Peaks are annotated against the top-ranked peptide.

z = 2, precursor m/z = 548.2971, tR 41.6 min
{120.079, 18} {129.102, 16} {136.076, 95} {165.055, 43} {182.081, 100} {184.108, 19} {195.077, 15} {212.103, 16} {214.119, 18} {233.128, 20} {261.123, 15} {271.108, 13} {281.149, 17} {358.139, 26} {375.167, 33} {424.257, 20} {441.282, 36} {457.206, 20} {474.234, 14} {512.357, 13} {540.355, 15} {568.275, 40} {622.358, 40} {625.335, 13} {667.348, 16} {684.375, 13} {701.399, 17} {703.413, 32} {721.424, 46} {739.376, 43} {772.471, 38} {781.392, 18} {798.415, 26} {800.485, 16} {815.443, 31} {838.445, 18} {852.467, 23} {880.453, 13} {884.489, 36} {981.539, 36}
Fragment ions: y1 +Y (182.081), y2 +V (281.149), y5 +KVN (622.358), y6 +V (721.424), y7 +Y (884.489), y8 +P (981.539), b2 +NP (212.103), b3 +Y (375.167), b4 +V (474.234), b6 +KV (701.399), b7 +N (815.443), b2-NH3 (195.077), b3-NH3 (358.139), b4-NH3 (457.206), b6-NH3 (684.375), b7-NH3 (798.415), a2 (184.108), VN internal (214.119), PY-CO internal (233.128), PY internal (261.123), VKVN internal (441.282), imm. Y (136.076)
Sequence: NPYVKVNVY
Confidence: 0.99
Other candidates: none found
PTMs: none
Calculated monoisotopic mass: 1094.5760 Da
Backbone bonds with an ion: 7 of 8
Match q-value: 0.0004
Residues whose order the peaks leave open: K5-V6

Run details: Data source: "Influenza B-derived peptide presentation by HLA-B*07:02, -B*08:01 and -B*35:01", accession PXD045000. The sample was obtained from Homo sapiens. Recorded for this sample: strain: C1R.B*35:01; material: B-lymphoblastoid cells; genotype: transfected with HLA-B*35:01; treatment: uninfected; extract: HLA class I peptides immunopurified with W6/32 antibody; fraction: pool 6. No protease was used to prepare these peptides. The peptides were measured on Q Exactive.